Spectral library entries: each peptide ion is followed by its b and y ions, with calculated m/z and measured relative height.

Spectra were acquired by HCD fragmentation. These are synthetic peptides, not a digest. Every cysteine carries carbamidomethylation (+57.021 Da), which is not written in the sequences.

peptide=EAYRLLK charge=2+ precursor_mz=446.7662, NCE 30
* 147.113 -> 1.000 y1+;
* 201.087 -> 0.380 b2+;
* 260.197 -> 0.240 y2+;
* 346.726 -> 0.030 y5++;
* 373.281 -> 0.050 y3+;
* 382.245 -> 0.170 y6++;
* 520.251 -> 0.170 b4+;
* 529.382 -> 0.110 y4+;
* 633.336 -> 0.300 b5+;
* 692.445 -> 0.530 y5+;
* 746.420 -> 0.560 b6+;
* 763.482 -> 0.160 y6+

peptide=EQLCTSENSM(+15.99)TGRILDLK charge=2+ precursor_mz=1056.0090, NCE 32
* 147.113 -> 0.260 y1+;
* 258.108 -> 0.720 b2+;
* 260.197 -> 1.000 y2+;
* 371.193 -> 0.180 b3+;
* 375.224 -> 0.180 y3+;
* 488.308 -> 0.080 y4+;
* 531.223 -> 0.060 b4+;
* 601.392 -> 0.060 y5+;
* 814.515 -> 0.230 y7+;
* 915.562 -> 0.130 y8+;
* 927.458 -> 0.080 y16++;
* 982.956 -> 0.060 b17++;
* 1149.630 -> 0.080 y10+;
* 1263.673 -> 0.120 y11+;
* 1392.715 -> 0.100 y12+;
* 1479.747 -> 0.200 y13+;
* 1580.795 -> 0.160 y14+;
* 1740.825 -> 0.130 y15+;
* 1851.821 -> 0.110 b16+

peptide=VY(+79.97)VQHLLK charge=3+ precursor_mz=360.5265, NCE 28
* 147.113 -> 1.000 y1+;
* 255.674 -> 0.090 y4++;
* 260.197 -> 0.580 y2+;
* 319.703 -> 0.030 y5++;
* 343.105 -> 0.940 b2+;
* 354.149 -> 0.450 b5++;
* 369.237 -> 0.170 y6++;
* 373.281 -> 0.410 y3+;
* 410.691 -> 0.060 b6++;
* 442.174 -> 0.380 b3+;
* 490.752 -> 0.480 y7++;
* 510.340 -> 0.430 y4+;
* 570.232 -> 0.240 b4+;
* 638.398 -> 0.370 y5+;
* 707.291 -> 0.350 b5+;
* 737.467 -> 0.100 y6+;
* 820.375 -> 0.030 b6+

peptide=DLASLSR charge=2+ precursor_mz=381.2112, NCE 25
* 175.119 -> 0.020 y1+;
* 229.118 -> 0.250 b2+;
* 262.151 -> 0.030 y2+;
* 300.155 -> 0.030 b3+;
* 375.235 -> 0.070 y3+;
* 462.267 -> 0.360 y4+;
* 533.304 -> 1.000 y5+

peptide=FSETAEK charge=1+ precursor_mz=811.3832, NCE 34
* 147.113 -> 0.340 y1+;
* 235.108 -> 0.350 b2+;
* 276.155 -> 0.560 y2+;
* 347.193 -> 0.800 y3+;
* 364.150 -> 0.250 b3+;
* 448.240 -> 1.000 y4+;
* 465.198 -> 0.280 b4+;
* 536.235 -> 0.230 b5+;
* 577.283 -> 0.290 y5+;
* 664.315 -> 0.390 y6+;
* 665.278 -> 0.130 b6+

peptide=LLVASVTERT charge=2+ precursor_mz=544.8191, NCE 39
* 120.066 -> 0.070 y1+;
* 227.175 -> 1.000 b2+;
* 276.167 -> 0.130 y2+;
* 326.244 -> 0.110 b3+;
* 397.281 -> 0.010 b4+;
* 405.209 -> 0.100 y3+;
* 506.257 -> 0.340 y4+;
* 605.325 -> 0.230 y5+;
* 692.357 -> 0.530 y6+;
* 763.394 -> 0.810 y7+;
* 862.463 -> 0.790 y8+;
* 975.547 -> 0.110 y9+

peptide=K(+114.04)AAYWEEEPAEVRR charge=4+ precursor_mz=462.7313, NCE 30
* 175.119 -> 0.130 y1+;
* 215.648 -> 0.050 y3++;
* 243.145 -> 0.080 y6+++;
* 314.182 -> 0.080 b2+;
* 315.688 -> 0.050 y5++;
* 364.214 -> 0.940 y6++;
* 367.685 -> 0.040 b5++;
* 385.219 -> 0.320 b3+;
* 428.735 -> 0.300 y7++;
* 430.288 -> 0.050 y3+;
* 434.214 -> 0.020 y10+++;
* 493.257 -> 0.970 y8++;
* 548.283 -> 0.440 b4+;
* 557.778 -> 1.000 y9++;
* 650.818 -> 0.460 y10++;
* 727.421 -> 0.080 y6+;
* 732.349 -> 0.050 y11++;
* 734.362 -> 0.250 b5+;
* 767.868 -> 0.030 y12++;
* 863.405 -> 0.040 b6+

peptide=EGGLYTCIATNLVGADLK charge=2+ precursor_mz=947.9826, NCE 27
* 147.113 -> 0.060 y1+;
* 244.093 -> 0.250 b3+;
* 260.197 -> 0.160 y2+;
* 357.177 -> 0.200 b4+;
* 375.224 -> 0.200 y3+;
* 446.261 -> 0.080 y4+;
* 503.282 -> 0.690 y5+;
* 520.240 -> 0.120 b5+;
* 602.351 -> 0.270 y6+;
* 621.288 -> 0.080 b6+;
* 637.842 -> 0.010 y12++;
* 715.435 -> 0.130 y7+;
* 769.898 -> 0.070 y14++;
* 781.319 -> 0.060 b7+;
* 829.478 -> 0.170 y8+;
* 894.403 -> 0.080 b8+;
* 930.525 -> 0.510 y9+;
* 965.440 -> 0.050 b9+;
* 1001.563 -> 1.000 y10+;
* 1114.647 -> 0.440 y11+;
* 1274.677 -> 0.640 y12+;
* 1293.614 -> 0.070 b12+;
* 1375.725 -> 0.910 y13+;
* 1392.683 -> 0.040 b13+;
* 1520.741 -> 0.020 b15+;
* 1538.788 -> 0.380 y14+

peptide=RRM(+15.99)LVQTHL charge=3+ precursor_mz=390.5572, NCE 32
* 132.102 -> 0.646 y1+;
* 157.108 -> 0.271 b2++;
* 230.626 -> 0.146 b3++;
* 269.161 -> 0.938 y2+;
* 287.168 -> 0.104 b4++;
* 313.210 -> 0.292 b2+;
* 336.702 -> 0.312 b5++;
* 370.208 -> 0.292 y3+;
* 400.732 -> 1.000 b6++;
* 451.255 -> 0.854 b7++;
* 498.267 -> 0.250 y4+;
* 519.785 -> 0.271 b8++;
* 597.336 -> 0.146 y5+;
* 672.397 -> 0.062 b5+;
* 710.420 -> 0.062 y6+

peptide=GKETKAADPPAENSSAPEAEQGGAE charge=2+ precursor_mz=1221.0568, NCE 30
* 333.140 -> 0.020 y4+;
* 416.214 -> 0.030 b4+;
* 461.199 -> 0.110 y5+;
* 544.309 -> 0.060 b5+;
* 590.242 -> 0.030 y6+;
* 615.346 -> 0.050 b6+;
* 661.279 -> 0.030 y7+;
* 686.383 -> 0.080 b7+;
* 801.410 -> 1.000 b8+;
* 887.374 -> 0.340 y9+;
* 898.463 -> 0.030 b9+;
* 958.411 -> 0.050 y10+;
* 1054.990 -> 0.050 b21++;
* 1066.553 -> 0.040 b11+;
* 1083.501 -> 0.030 b22++;
* 1112.012 -> 0.020 b23++;
* 1147.530 -> 0.030 b24++;
* 1195.595 -> 0.040 b12+;
* 1246.518 -> 0.020 y13+;
* 1554.740 -> 0.100 b16+;
* 1640.703 -> 0.200 y17+

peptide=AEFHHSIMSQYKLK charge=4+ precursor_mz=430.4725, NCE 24
* 147.113 -> 0.100 y1+;
* 201.087 -> 0.290 b2+;
* 260.197 -> 0.080 y2+;
* 276.181 -> 0.030 y4++;
* 355.156 -> 0.020 b6++;
* 383.727 -> 0.070 y6++;
* 388.292 -> 0.070 y3+;
* 411.698 -> 0.050 b7++;
* 412.225 -> 0.080 y10+++;
* 449.247 -> 0.150 y7++;
* 457.912 -> 0.150 y11+++;
* 477.219 -> 0.050 b8++;
* 485.214 -> 0.040 b4+;
* 505.789 -> 0.030 y8++;
* 506.934 -> 1.000 y12+++;
* 520.735 -> 0.050 b9++;
* 524.926 -> 0.010 b13+++;
* 549.305 -> 0.080 y9++;
* 549.949 -> 0.260 y13+++;
* 551.355 -> 0.190 y4+;
* 584.764 -> 0.010 b10++;
* 617.834 -> 0.290 y10++;
* 679.414 -> 0.080 y5+;
* 686.364 -> 0.070 y11++;
* 709.305 -> 0.010 b6+;
* 766.446 -> 0.290 y6+;
* 822.389 -> 0.040 b7+;
* 897.486 -> 0.150 y7+